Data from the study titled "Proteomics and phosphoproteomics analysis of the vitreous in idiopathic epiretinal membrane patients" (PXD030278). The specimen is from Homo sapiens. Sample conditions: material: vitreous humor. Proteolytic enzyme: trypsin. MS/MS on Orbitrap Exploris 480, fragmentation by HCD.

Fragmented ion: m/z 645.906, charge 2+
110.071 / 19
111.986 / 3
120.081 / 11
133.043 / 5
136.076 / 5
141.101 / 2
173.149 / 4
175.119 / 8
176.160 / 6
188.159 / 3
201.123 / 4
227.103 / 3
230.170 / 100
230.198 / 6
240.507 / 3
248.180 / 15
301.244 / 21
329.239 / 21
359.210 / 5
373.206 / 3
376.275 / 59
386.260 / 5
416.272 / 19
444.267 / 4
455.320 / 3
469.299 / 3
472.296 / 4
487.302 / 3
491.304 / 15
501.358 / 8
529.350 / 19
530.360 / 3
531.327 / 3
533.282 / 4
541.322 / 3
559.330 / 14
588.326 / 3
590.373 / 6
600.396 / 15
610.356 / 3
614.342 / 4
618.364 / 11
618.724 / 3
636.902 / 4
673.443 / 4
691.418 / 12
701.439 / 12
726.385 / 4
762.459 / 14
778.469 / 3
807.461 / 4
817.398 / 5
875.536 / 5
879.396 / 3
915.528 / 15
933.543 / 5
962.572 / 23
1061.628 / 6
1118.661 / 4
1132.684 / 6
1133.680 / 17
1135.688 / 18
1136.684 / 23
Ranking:
- [+229.1629]-VSLATVDK[+229.1629] (confident, 99%)
Modifications: a TMT 6/10/11-plex tag on the N-terminus and a TMT 6/10/11-plex tag on K8 | Elemental formula: C52[13C]8H105N11[15N]2O17 | Bonds covered: 7 of 7 | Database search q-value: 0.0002 | Protein: Selenoprotein P (SELENOP, P49908) | Residues: 189-196 | Observed mass: 1289.797 Da | Stretches of unproven order: none
Peak annotations:
- int. SL, 201.123
- cleaved tag, 230.170
- a1, 301.244
- b1, 329.239
- int. SLAT, 373.206
- y1, 376.275
- b2, 416.272
- y2, 491.304
- a3, 501.358
- b3, 529.350
- y3, 590.373
- b4, 600.396
- prec-H2O^2+, 636.902
- a5, 673.443
- y4, 691.418
- b5, 701.439
- y5, 762.459
- y6, 875.536
- b7, 915.528
- y7, 962.572